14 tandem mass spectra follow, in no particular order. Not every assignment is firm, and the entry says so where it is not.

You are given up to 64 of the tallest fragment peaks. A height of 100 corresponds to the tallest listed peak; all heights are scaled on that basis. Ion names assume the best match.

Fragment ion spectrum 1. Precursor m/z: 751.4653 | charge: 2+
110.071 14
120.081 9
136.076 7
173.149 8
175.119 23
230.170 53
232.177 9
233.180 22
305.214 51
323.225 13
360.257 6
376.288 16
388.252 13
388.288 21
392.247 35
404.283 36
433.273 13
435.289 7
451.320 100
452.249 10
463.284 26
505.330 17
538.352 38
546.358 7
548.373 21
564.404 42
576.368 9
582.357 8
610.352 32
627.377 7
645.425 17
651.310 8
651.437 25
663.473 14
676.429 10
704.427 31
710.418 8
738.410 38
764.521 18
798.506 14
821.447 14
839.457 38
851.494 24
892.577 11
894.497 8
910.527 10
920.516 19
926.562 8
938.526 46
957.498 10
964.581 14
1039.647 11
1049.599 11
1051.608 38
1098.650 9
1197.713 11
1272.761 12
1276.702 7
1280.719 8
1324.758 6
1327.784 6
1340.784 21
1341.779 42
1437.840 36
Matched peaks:
- 451.32: y1
- 305.21: intact tag
- 938.53: b6
- 564.40: y2
- 1051.61: b7
- 738.41: b4
- 839.46: b5
- 392.25: b1
- 610.35: b3
- 463.28: b2
- 920.52: b6-H2O
- 764.52: y4
- 663.47: y3
- 821.45: b5-H2O
- 1039.65: y6
- 892.58: y5
- 910.53: a6
- 120.08: immonium F
- 582.36: a3
- 710.42: a4
- 435.29: a2
Best candidate: [+304.2071]-SAFQTVIK[+304.2071]
Estimated confidence: probable
Chemical formula: C57[13C]14H118N12[15N]4O18; Organism: Mus musculus

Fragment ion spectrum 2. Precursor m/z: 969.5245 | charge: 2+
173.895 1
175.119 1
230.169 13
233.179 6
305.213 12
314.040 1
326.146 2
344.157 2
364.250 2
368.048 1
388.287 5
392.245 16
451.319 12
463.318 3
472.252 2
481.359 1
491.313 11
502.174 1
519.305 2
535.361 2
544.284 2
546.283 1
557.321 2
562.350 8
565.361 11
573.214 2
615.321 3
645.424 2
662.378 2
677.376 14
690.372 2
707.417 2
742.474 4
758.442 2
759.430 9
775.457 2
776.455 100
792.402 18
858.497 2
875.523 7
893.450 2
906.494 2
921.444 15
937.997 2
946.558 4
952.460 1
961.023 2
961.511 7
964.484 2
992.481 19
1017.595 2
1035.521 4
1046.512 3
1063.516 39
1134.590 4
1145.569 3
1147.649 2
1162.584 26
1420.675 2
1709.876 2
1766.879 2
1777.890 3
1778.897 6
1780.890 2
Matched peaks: nothing assigned
Best candidate: not identified

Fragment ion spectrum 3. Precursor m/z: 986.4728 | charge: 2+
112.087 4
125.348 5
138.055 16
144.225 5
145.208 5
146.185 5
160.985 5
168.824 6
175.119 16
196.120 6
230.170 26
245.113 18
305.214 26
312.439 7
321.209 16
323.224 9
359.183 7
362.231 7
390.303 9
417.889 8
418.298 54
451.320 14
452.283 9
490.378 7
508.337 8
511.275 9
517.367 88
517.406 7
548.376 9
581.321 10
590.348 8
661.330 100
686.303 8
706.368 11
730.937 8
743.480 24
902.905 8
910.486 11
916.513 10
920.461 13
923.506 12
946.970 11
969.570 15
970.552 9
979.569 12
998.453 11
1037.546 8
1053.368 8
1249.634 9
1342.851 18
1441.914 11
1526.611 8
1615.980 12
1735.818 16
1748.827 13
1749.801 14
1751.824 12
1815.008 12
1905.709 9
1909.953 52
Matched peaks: nothing assigned
Best candidate: unassigned

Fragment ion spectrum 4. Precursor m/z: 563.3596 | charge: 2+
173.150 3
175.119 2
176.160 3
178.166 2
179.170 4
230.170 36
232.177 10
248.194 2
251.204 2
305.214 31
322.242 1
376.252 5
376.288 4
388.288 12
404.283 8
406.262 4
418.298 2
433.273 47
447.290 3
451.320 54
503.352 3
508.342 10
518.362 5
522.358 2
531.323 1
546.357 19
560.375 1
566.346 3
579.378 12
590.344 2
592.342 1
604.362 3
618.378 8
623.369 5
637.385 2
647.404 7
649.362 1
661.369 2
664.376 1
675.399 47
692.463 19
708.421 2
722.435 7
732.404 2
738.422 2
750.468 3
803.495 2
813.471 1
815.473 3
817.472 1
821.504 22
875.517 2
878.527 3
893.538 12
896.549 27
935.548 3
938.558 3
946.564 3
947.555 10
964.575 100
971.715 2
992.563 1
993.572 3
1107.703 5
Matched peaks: nothing assigned
Best candidate: no reliable match

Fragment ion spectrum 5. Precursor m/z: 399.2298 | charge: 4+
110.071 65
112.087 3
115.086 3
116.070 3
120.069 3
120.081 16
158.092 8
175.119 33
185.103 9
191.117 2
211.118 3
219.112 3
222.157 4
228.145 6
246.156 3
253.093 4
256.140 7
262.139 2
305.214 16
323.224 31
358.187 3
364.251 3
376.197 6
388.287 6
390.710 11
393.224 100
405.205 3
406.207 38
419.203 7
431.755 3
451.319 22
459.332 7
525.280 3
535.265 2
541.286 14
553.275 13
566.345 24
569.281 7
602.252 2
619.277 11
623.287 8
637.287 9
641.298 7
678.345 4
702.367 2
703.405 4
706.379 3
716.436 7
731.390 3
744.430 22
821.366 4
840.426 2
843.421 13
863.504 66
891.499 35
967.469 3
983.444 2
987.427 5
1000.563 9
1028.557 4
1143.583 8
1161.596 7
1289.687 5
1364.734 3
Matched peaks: nothing assigned
Best candidate: no confident match

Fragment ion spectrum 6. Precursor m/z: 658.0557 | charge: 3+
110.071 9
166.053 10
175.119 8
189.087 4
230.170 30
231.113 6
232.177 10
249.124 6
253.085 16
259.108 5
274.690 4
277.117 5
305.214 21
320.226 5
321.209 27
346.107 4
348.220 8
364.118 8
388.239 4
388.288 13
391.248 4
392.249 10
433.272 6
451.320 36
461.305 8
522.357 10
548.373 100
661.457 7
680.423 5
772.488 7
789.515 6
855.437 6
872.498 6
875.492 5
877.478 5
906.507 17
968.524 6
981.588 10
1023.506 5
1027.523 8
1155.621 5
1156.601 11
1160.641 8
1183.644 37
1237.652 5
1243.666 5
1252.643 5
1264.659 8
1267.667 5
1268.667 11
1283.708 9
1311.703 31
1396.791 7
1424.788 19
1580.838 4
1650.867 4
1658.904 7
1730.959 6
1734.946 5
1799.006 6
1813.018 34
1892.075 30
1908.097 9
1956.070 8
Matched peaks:
- 548.37: y2
- 1183.64: b5
- 451.32: y1
- 1311.70: b6
- 305.21: intact tag
- 1424.79: b7
- 981.59: b3
- 1283.71: a6
- 1396.79: a7
- 661.46: y3
- 772.49: y4-NH3
- 789.52: y4
- 274.69: y2++
Best candidate: [+304.2071]-EK[+304.2071]DSDQLPK[+304.2071]
Estimated confidence: favoured

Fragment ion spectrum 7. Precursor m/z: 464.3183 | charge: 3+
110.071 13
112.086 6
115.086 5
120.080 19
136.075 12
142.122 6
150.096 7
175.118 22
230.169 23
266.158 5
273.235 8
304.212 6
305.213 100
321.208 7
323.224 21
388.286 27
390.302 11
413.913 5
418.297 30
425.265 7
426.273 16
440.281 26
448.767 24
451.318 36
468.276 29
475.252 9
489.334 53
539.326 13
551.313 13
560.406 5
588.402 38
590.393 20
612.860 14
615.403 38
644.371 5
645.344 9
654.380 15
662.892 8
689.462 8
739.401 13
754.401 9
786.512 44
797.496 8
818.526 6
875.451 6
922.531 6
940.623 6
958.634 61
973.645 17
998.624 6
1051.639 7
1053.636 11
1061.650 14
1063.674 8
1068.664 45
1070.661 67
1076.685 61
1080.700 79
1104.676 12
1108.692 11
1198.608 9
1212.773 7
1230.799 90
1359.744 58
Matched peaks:
- 305.21: intact tag
- 489.33: b2
- 786.51: y4-NH3
- 588.40: b3
- 451.32: y1
- 418.30: b1
- 590.39: y2-NH3
- 973.65: y6
- 390.30: a1
- 689.46: y3-NH3
- 112.09: immonium R-NH3
- 940.62: b6
- 304.21: y2++
- 560.41: a3
Best candidate: [+304.2071]-IAVPVRK[+304.2071]
Estimated confidence: favoured

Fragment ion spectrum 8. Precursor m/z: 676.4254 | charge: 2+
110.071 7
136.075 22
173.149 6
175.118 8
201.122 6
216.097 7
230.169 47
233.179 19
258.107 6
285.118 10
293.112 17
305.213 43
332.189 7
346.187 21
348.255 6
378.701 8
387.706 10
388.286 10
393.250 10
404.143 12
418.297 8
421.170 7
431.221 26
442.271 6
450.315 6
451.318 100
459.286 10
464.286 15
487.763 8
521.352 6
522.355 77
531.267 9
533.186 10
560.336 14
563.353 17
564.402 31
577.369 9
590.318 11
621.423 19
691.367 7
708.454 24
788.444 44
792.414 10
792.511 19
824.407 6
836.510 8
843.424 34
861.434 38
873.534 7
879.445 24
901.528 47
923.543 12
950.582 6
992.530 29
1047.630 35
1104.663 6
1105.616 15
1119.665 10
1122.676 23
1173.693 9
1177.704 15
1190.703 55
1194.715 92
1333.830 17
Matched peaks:
- 451.32: y1
- 901.53: b6
- 788.44: b5
- 305.21: intact tag
- 564.40: y2
- 792.51: y4
- 560.34: b3
- 459.29: b2
- 873.53: a6
- 950.58: y6
Best candidate: [+304.2071]-PGTDLLK[+304.2071]
Estimated confidence: uncertain

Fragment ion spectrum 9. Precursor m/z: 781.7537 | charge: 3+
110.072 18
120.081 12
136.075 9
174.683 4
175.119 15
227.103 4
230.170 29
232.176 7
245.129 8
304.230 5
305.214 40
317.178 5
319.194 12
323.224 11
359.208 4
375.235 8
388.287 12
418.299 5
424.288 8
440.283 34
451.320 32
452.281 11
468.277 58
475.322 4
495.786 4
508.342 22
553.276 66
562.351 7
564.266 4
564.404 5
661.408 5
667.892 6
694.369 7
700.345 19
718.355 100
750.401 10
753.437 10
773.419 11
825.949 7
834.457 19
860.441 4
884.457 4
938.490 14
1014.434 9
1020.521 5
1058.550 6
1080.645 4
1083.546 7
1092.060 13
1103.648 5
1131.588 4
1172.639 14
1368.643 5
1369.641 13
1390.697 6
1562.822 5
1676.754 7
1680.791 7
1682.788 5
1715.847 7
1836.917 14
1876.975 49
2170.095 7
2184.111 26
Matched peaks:
- 468.28: b1
- 305.21: intact tag
- 440.28: a1
- 451.32: y1
- 508.34: y2
- 834.46: y6
- 938.49: y15++
- 136.08: immonium Y
- 1014.43: b6
- 694.37: b3
- 1103.65: y8
- 495.79: y7++
Best candidate: [+304.2071]-YPEC[+45.9877]GNLLLRPGGDGK[+304.2071]
Estimated confidence: probable
Organism: Mus musculus

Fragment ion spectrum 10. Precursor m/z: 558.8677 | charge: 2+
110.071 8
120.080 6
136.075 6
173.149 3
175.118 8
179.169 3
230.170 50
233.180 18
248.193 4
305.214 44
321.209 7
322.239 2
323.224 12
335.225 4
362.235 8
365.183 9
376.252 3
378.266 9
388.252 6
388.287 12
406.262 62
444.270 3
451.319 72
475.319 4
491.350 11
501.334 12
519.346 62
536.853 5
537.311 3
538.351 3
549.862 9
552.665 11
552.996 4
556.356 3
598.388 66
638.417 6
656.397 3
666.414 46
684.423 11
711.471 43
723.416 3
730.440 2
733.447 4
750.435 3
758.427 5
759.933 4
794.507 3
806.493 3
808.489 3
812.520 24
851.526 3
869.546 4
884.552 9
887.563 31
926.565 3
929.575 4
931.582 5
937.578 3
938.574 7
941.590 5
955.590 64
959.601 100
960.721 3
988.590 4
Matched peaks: nothing assigned
Best candidate: no confident match

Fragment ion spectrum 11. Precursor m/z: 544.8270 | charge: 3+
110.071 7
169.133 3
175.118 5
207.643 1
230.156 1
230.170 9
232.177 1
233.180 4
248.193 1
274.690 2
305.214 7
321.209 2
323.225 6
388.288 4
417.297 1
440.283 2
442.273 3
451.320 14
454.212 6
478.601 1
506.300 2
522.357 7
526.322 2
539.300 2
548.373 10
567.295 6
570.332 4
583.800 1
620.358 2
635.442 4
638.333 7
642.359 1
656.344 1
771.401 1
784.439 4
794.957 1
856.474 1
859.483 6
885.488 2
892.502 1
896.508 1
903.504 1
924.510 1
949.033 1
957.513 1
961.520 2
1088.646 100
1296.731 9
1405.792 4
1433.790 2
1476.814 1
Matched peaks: nothing assigned
Best candidate: unidentified

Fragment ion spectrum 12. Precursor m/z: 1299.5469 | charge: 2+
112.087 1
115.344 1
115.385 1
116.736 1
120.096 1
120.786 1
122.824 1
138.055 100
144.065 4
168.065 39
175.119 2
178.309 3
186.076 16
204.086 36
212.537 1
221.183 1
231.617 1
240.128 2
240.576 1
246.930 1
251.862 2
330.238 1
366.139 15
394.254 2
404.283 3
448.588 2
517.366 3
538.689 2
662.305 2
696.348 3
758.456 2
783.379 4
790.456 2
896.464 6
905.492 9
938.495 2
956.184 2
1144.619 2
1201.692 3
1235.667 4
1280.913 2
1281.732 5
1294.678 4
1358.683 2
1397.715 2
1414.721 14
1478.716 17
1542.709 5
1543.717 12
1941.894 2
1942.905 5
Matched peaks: nothing assigned
Best candidate: no peptide assigned

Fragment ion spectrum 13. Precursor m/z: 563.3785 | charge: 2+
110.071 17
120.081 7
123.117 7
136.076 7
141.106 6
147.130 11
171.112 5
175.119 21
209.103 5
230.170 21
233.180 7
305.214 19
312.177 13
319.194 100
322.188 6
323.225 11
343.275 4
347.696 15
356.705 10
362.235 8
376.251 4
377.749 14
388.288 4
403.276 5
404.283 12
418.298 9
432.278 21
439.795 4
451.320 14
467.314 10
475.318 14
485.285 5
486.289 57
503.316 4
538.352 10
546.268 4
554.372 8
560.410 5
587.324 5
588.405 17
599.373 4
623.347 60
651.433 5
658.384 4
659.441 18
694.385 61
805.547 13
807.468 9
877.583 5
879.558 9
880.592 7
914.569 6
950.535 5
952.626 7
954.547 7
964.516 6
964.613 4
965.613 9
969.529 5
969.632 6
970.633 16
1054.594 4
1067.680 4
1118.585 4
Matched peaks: nothing assigned
Best candidate: not identified

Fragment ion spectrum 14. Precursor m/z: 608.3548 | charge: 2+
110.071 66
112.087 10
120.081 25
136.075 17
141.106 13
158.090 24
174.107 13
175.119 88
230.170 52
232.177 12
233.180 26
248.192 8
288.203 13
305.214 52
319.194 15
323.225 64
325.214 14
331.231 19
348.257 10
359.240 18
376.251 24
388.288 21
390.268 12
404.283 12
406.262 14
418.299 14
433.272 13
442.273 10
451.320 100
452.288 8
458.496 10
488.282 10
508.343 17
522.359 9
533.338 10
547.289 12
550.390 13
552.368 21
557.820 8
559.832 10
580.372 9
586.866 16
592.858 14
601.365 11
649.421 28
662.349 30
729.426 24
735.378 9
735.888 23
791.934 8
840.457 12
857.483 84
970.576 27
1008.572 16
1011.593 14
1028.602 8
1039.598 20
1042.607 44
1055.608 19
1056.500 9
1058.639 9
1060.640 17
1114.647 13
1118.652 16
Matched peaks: nothing assigned
Best candidate: unknown

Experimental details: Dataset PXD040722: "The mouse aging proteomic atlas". Sampled organism(s): Mus musculus. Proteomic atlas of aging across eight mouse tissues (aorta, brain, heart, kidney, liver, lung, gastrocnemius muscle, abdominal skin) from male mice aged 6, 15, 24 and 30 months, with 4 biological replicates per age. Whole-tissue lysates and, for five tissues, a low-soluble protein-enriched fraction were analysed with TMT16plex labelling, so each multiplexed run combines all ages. The sample was digested using trypsin. The mass spectrometer used for acquisition was Orbitrap Fusion Lumos.